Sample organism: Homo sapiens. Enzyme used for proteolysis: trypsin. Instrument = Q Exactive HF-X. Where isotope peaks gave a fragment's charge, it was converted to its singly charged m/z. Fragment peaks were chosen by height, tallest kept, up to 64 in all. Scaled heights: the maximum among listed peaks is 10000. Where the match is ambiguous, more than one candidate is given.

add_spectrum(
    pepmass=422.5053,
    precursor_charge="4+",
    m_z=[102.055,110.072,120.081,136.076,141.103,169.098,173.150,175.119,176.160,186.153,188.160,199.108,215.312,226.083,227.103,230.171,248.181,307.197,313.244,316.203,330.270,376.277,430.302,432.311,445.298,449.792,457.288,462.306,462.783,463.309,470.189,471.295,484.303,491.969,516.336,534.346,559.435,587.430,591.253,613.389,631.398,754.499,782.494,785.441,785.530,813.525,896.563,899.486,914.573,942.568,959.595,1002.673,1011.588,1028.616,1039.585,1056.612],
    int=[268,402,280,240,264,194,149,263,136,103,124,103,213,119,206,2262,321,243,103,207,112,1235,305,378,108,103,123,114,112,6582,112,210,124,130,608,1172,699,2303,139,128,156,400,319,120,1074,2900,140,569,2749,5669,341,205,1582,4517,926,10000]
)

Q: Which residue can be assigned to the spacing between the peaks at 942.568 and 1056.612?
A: The gap amounts to 114.044; the matching residue is asparagine (N) at residue mass 114.043.

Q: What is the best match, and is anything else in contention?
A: (tmt)-K(tmt)PEENPASK(tmt) 0.99

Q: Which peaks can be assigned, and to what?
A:
376.277,y1
463.309,y2
534.346,y3
631.398,y4
316.203,y4++
587.430,b1
813.525,b3
942.568,b4
1056.612,b5
445.298,y2-H2O
516.336,y3-H2O
613.389,y4-H2O
307.197,y4-H2O++
462.783,b4-H2O++
1039.585,b5-NH3
559.435,a1
785.530,a3
914.573,a4
1028.616,a5
141.103,internal PA-CO
169.098,internal PA
199.108,internal PE-CO
227.103,internal PE
470.189,internal PEEN
102.055,imm(E)
230.171,cleaved tag

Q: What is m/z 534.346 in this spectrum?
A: m/z 534.346 is assigned as y3, that is, the last 3 residues (ASK), charge 1+.

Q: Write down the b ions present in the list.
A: b1, b3, b4 and b5.

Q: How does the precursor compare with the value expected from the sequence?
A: We calculate m/z 422.5053, so the error is 0.0 ppm.

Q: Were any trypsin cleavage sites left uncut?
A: No missed sites.